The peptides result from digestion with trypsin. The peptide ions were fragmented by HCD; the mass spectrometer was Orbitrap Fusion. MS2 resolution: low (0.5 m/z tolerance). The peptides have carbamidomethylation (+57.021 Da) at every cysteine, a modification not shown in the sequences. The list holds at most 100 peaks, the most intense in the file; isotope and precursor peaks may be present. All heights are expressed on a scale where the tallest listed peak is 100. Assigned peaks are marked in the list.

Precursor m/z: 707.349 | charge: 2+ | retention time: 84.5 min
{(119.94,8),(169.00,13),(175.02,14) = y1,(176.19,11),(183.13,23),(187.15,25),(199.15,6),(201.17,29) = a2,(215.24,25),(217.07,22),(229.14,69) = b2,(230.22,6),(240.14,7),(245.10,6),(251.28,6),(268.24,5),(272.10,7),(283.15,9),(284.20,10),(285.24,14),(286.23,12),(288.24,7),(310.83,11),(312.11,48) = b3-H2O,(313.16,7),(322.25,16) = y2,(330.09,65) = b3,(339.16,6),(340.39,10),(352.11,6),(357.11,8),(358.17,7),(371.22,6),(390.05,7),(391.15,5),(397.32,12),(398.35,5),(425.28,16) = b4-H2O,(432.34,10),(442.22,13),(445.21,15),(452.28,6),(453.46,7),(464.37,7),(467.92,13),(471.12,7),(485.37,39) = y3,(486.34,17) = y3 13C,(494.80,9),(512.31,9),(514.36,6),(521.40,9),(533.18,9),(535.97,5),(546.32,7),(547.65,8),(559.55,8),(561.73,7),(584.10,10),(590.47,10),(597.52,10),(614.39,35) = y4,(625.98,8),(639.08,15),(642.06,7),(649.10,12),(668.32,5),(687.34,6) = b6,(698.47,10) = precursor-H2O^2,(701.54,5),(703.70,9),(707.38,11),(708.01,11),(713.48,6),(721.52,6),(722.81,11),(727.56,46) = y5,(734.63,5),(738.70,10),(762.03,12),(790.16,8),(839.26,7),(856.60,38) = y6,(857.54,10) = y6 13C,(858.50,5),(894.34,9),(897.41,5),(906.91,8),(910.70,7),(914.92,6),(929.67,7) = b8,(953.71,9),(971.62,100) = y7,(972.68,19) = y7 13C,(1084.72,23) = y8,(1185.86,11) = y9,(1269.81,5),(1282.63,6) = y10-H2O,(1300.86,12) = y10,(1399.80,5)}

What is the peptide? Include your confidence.
IDTLDELEYFR (99%)

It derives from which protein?
Aconitate hydratase (acnA, A0A2N9AR27), residues 875 to 885; it is shared, with other genes numbering 1.